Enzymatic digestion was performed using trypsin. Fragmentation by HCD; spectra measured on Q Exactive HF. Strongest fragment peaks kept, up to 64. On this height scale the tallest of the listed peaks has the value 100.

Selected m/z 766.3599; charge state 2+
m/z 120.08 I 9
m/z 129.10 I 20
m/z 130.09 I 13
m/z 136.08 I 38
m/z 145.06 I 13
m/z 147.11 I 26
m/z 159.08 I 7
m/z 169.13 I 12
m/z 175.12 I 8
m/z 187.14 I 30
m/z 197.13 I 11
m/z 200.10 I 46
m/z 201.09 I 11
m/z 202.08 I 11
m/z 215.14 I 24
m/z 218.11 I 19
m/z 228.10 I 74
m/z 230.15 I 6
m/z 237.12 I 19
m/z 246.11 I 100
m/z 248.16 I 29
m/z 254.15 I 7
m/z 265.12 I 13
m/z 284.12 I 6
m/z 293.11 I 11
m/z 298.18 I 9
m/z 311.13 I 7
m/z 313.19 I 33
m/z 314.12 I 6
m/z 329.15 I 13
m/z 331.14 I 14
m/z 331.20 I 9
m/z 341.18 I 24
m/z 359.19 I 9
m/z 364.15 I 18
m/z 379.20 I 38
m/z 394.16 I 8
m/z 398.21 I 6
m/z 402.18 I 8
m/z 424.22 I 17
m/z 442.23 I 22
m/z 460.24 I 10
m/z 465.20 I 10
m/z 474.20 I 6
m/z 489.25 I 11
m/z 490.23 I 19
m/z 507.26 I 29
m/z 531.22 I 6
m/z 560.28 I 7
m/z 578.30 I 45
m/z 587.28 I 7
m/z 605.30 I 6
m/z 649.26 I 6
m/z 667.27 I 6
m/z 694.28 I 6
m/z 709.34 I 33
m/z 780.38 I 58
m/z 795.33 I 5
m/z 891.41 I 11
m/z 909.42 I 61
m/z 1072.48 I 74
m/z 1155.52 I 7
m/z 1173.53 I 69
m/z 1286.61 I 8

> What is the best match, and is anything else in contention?
SGTLTYEAMAQMTK
Confidence: 0.99

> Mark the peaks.
- 129.10: y1-H2O
- 130.09: y1-NH3
- 136.08: imm(Y)
- 145.06: b2
- 147.11: y1
- 159.08: internal GT
- 187.14: internal TL-CO
- 197.13: internal TL-H2O
- 200.10: internal AQ
- 201.09: internal EA
- 215.14: internal TL
- 218.11: a3
- 228.10: b3-H2O
- 230.15: y2-H2O
- 237.12: internal TY-CO
- 246.11: b3
- 248.16: y2
- 265.12: internal TY
- 293.11: internal YE
- 331.14: internal MAQ
- 331.20: a4
- 341.18: b4-H2O
- 359.19: b4
- 364.15: internal YEA
- 379.20: y3
- 394.16: internal TYE
- 402.18: internal AMAQ
- 442.23: b5-H2O
- 460.24: b5
- 465.20: internal TYEA
- 489.25: y4-H2O
- 490.23: y4-NH3
- 507.26: y4
- 560.28: y5-H2O
- 578.30: y5
- 605.30: b6-H2O
- 709.34: y6
- 780.38: y7
- 891.41: y8-H2O
- 909.42: y8
- 1072.48: y9
- 1155.52: y10-H2O
- 1173.53: y10
- 1286.61: y11

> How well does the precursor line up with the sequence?
From the calculated m/z, 766.3602, an error of -0.4 ppm follows.

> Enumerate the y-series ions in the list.
y1, y2, y3, y4, y5, y6, y7, y8, y9, y10 and y11.